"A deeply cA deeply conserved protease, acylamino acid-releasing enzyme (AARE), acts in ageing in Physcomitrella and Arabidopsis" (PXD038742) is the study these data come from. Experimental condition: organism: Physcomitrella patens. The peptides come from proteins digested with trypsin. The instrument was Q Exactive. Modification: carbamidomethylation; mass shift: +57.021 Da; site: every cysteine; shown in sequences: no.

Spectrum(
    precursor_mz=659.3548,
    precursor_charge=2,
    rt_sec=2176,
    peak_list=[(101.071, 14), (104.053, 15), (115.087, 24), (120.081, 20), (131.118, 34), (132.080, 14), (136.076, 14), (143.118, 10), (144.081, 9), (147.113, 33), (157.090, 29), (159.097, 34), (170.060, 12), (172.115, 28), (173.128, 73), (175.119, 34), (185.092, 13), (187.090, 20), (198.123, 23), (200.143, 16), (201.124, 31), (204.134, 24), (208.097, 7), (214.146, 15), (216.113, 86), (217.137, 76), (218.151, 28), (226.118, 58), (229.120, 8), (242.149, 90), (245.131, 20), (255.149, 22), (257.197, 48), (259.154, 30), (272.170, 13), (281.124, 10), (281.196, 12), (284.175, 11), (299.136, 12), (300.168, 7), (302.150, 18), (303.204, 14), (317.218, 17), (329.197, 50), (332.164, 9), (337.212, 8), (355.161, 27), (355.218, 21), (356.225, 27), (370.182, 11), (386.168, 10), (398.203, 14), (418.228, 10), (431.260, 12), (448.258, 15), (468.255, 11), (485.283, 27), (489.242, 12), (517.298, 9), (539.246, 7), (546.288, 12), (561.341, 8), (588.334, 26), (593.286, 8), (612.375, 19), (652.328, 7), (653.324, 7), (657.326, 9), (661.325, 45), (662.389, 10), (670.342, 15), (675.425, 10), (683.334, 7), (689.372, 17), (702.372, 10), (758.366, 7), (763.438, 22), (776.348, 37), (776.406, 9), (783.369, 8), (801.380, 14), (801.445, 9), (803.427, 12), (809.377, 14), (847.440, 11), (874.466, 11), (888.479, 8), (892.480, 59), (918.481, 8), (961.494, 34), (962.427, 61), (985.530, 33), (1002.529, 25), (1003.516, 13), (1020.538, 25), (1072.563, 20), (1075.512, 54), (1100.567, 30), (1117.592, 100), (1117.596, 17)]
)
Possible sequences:
  SLPQETTLMVAK, probability 0.99
Molecular formula: C57H100N14O19S | Error: -4.5 ppm | Bonds covered: 10 of 11 | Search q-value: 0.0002 | From protein: Large ribosomal subunit protein uL10c (LOC112286105, A9TBU0)
Explained peaks: immonium Q (101.07) | immonium M (104.05) | y1 (147.11) | a2 (173.13) | b2 (201.12) | y2 (218.15) | internal MVA (302.15) | y3 (317.22) | internal PQE (355.16) | y4 (448.26) | y5 (561.34) | y6 (662.39) | internal PQETTL (670.34) | y7 (763.44) | y8-H2O (874.47) | y8 (892.48) | y9-H2O (1002.53) | y9-NH3 (1003.52) | y9 (1020.54) | b10 (1100.57) | y10 (1117.59)
Probably co-isolated: MISPSNVAVDVGK (2+, m/z 658.85): y2 (204.13) | b2 (245.13) | y3 (303.20) | b3 (332.16) | y4 (418.23) | y5 (517.30) | y6 (588.33) | y8 (801.45) | y9 (888.48) | y10 (985.53) | y11 (1072.56)